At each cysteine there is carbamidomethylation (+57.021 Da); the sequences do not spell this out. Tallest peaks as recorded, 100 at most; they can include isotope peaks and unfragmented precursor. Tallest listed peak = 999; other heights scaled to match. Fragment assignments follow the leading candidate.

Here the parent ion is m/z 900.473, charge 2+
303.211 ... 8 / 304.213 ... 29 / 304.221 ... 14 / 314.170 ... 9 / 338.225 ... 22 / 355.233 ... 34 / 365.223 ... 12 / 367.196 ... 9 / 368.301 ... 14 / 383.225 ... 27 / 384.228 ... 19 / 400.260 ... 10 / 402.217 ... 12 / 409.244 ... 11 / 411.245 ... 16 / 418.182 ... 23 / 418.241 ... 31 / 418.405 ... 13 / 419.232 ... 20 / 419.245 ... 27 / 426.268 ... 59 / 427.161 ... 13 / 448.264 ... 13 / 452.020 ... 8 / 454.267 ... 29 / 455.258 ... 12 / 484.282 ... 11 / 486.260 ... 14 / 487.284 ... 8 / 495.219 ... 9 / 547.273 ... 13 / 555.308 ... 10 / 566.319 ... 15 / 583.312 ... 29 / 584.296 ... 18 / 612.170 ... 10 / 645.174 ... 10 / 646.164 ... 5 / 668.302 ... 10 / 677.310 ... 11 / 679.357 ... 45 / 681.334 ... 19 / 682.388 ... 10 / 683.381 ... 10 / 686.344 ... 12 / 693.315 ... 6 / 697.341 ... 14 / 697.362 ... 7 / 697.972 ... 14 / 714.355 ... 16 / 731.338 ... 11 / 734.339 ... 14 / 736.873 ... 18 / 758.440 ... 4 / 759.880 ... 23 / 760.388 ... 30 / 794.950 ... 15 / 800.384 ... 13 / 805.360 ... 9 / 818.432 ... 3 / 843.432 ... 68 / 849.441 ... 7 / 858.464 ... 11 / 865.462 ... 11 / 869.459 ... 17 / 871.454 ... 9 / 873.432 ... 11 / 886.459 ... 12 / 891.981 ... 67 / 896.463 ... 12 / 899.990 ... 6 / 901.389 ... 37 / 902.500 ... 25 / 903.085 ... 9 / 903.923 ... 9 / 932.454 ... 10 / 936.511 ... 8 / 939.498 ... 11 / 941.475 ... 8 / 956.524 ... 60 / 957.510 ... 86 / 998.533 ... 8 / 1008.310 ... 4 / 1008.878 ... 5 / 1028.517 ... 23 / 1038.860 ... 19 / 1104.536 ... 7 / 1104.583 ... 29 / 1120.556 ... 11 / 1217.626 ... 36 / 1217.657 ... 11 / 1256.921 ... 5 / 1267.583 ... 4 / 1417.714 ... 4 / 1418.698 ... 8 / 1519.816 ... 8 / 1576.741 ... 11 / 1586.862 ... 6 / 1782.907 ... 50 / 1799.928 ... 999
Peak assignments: y2 303.211; y3 418.241; y6 843.432; y7 956.524; y9 1217.626; y11 1417.714; y12^2 759.880; b4 383.225; b5 454.267; b6 583.312; b7 697.341; b9 957.510; b10 1120.556; b4-18 365.223; b9-18 939.498; a4 355.233; a5 426.268; a6 555.308; precursor 1799.928; y12^2 isotope 760.388
Candidate peptides:
* APITAENFLYYVDKR [almost certain, 99%]
Calculated mass: 1798.9254 Da
Matched intensity: 59%
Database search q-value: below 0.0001
Source protein: peptidylprolyl isomerase (CCNA_01030, A0A0H3C5B3)
Species: Caulobacter vibrioides
Measured neutral mass: 1798.931 Da
Order not fixed by the main ion series: A1-I3, Y11-V12, K14-R15

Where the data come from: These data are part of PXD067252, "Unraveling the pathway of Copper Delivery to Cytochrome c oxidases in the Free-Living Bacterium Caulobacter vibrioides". Material from Caulobacter vibrioides NA1000 was analysed. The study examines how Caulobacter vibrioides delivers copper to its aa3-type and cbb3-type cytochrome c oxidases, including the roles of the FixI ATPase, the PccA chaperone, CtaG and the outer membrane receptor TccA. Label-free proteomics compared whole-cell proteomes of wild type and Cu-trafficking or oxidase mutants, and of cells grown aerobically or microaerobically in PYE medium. Recorded for this sample: strain: NA1000; material: whole cells. The protein sample was treated with trypsin for digestion. Acquired on timsTOF Pro.